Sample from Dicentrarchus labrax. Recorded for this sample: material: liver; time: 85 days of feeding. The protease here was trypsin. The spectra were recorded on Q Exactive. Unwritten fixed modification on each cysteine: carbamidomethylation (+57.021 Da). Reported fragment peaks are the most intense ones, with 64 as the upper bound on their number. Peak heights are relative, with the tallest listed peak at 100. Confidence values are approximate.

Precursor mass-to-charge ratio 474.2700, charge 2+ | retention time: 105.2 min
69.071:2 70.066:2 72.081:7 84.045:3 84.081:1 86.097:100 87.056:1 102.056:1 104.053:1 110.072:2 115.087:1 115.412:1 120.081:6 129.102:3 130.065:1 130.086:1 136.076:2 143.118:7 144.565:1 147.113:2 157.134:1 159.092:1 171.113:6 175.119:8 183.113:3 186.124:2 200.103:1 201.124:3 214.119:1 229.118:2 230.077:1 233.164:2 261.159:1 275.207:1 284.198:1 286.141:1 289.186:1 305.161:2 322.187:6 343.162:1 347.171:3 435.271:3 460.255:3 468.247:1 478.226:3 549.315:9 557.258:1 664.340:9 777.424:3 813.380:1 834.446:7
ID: LGLDNIFR
Est. probability: 99%
Elemental formula: C43H70N12O12 | Calculated mass: 946.5236 Da | Precursor error: +1.9 ppm | Explained intensity: 76% | Bond coverage: 7 of 7 | Species: Dicentrarchus labrax | Measured neutral mass: 946.525 Da | Order not fixed by the main ion series: none
Matched peaks:
- y(1) +R, 175.12
- y(2) +F, 322.19
- y(3) +I, 435.27
- y(4) +N, 549.32
- y(5) +D, 664.34
- y(6) +L, 777.42
- y(7) +G, 834.45
- b(2) +LG, 171.11
- b(3) +L, 284.20
- y(2)-NH3, 305.16
- a(2), 143.12
- internal LD-CO, 201.12
- internal LD, 229.12
- internal DN, 230.08
- internal IF-CO, 233.16
- internal IF, 261.16
- internal GLD, 286.14
- internal LDN, 343.16
- imm. L/I, 86.10
- imm. N, 87.06
- imm. F, 120.08